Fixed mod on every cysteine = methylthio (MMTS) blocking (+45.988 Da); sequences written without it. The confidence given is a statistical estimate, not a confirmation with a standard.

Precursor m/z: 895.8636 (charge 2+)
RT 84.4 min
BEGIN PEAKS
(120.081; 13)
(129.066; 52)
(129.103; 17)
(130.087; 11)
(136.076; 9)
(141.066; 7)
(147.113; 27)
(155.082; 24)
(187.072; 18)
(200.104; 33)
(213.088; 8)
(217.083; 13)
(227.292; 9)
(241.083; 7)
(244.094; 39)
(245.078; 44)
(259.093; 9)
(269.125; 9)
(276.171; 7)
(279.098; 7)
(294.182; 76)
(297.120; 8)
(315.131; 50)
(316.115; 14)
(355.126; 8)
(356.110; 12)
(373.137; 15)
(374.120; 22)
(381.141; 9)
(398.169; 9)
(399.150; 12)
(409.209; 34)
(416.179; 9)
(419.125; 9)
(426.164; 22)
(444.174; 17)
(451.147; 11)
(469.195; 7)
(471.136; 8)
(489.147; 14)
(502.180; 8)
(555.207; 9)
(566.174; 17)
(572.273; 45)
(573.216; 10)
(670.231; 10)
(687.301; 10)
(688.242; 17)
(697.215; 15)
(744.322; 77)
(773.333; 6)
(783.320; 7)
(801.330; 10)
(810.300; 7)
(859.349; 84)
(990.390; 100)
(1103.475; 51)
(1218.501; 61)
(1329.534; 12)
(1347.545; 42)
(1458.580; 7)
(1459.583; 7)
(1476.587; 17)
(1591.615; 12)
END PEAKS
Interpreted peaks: {"y1 +K": 147.11, "y2 +F": 294.18, "y3 +D": 409.21, "y4 +Y": 572.27, "y5 +D": 687.30, "y6 +G": 744.32, "y7 +D": 859.35, "y8 +M": 990.39, "y9 +L": 1103.48, "y10 +D": 1218.50, "y11 +E": 1347.55, "y12 +E": 1476.59, "y13 +D": 1591.62, "b2 +AG": 129.07, "b3 +A": 200.10, "b4 +D": 315.13, "b5 +E": 444.17, "b6 +E": 573.22, "b7 +D": 688.24, "b8 +L": 801.33, "y1-H2O": 129.10, "y1-NH3": 130.09, "y2-H2O": 276.17, "y11-H2O": 1329.53, "y12-H2O": 1458.58, "b4-H2O": 297.12, "b5-H2O": 426.16, "b6-H2O": 555.21, "b7-H2O": 670.23, "b8-H2O": 783.32, "a5": 416.18, "a8": 773.33, "int(AD)": 187.07, "int(DE-CO)": 217.08, "int(EE-H2O)": 241.08, "int(GAD)": 244.09, "int(DE)": 245.08, "int(EE)": 259.09, "int(DY)": 279.10, "int(ADE)": 316.12, "int(DEE-H2O)": 356.11, "int(GADE)": 373.14, "int(DEE)": 374.12, "int(MDGD)": 419.13, "int(DGDY)": 451.15, "int(DEED)": 489.15, "F immonium": 120.08, "Y immonium": 136.08, "y12-H2O isotope": 1459.58}
Putative peptide: AGADEEDLMDGDYDFK
Confidence in the match: strong
Mods: none
Chemical formula: C75H107N17O32S
Bond coverage: 14 of 15
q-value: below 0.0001
Measured neutral mass: 1789.713 Da
Order not fixed by the main ion series: A1-G2

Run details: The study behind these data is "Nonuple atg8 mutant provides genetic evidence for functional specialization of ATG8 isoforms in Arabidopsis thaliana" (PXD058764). The biological material was derived from Arabidopsis thaliana. Digestion was done with trypsin. Fragmentation by HCD; spectra measured on Orbitrap Exploris 480.